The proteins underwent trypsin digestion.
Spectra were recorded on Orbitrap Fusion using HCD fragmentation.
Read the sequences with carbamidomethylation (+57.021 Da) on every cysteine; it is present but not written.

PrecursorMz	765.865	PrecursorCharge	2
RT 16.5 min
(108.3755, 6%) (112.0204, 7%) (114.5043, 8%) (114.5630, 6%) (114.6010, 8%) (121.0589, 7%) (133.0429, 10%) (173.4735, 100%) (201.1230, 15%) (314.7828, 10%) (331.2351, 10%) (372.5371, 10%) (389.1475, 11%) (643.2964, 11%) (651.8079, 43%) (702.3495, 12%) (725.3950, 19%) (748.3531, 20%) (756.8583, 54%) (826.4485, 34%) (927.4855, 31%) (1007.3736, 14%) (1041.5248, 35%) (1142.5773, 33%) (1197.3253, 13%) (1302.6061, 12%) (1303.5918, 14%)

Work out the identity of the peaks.
- y3 +ALK, 331.2351
- y7, 725.3950
- y8 +T, 826.4485
- y9 +T, 927.4855
- y10 +N, 1041.5248
- y11 +T, 1142.5773
- y12 +C, 1302.6061
- y12^2, 651.8079
- b3 +EVC, 389.1475
- y12-NH3^2, 643.2964
- a2, 201.1230
- precursor-H2O^2, 756.8583
- immonium C(cam), 133.0429

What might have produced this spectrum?
EVCTNTTGHAEALK
Match confidence: 0.99

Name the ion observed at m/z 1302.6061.
m/z 1302.6061 represents y12, namely the last 12 residues (CTNTTGHAEALK), charge 1+.